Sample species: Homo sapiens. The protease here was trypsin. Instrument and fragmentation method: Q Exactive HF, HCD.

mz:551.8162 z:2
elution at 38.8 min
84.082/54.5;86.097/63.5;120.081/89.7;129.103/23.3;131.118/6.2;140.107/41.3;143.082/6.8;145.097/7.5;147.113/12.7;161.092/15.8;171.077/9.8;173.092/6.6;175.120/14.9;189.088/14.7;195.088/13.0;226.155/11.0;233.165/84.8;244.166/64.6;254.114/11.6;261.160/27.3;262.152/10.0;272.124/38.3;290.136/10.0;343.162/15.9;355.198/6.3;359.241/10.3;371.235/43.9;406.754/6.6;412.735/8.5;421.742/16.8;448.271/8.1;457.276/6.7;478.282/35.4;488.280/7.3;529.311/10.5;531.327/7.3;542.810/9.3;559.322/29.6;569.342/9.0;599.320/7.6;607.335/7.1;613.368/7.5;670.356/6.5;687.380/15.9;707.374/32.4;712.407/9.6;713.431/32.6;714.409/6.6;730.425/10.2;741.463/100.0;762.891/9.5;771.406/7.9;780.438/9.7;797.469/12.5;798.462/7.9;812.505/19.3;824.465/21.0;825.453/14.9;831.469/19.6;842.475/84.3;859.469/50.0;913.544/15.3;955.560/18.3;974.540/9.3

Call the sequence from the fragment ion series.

Precursor neutral mass is 1101.618 Da (m/z 551.8162, charge state 2+).

In the y series, reading runs from the C-terminus and begins at water plus a proton (19.018):
y1 147.113: +128.095 = K
y2 244.166: +97.053 = P
y4 529.311: +285.145 = a gap that may be E + R, or V + W (this step gives no order)
y ion 713.431: +184.120 = a gap that may be A + L/I (this step gives no order)
y ion 842.475: +129.044 = E
y ion 955.560: +113.085 = L/I
Beyond the last y ion, up to the whole peptide (MH+): 147.07 = F

b series from the N-terminal end, starting value H+ (1.007):
b2 261.160: +260.153 = a gap that may be F + L/I (this step gives no order)
b ion 730.425: +469.265 = an unread stretch
b ion 859.469: +129.044 = E
Step from the last b ion to MH+ less water: 225.15 = a gap that may be K + P (this step gives no order)

Between the cleavages of b 730.425 and y 529.311, by the precursor mass: 156.10 = R

These steps get as far as FLE<gap 184.120>REPK, leaving the gaps open. I and L are not distinguished.

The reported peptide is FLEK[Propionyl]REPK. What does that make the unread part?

184.120 Da is K[Propionyl], whose residues add up to 184.121.
Whole peptide: calculated 1101.618 Da, measured 1101.618.

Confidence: 0.90
Labelled peaks:
mz,ion
84.082,imm K-NH3
86.097,imm L/I
120.081,imm F
129.103,y1-H2O
147.113,y1
226.155,y2-H2O
233.165,a2
244.166,y2
261.160,b2
355.198,y3-H2O
412.735,y6-H2O^2
421.742,y6^2
478.282,y7^2
529.311,y4
542.810,prec-H2O^2
599.320,internal EK[Propionyl]RE
713.431,y5
730.425,b5
824.465,y6-H2O
825.453,y6-NH3
831.469,a6
842.475,y6
859.469,b6
955.560,y7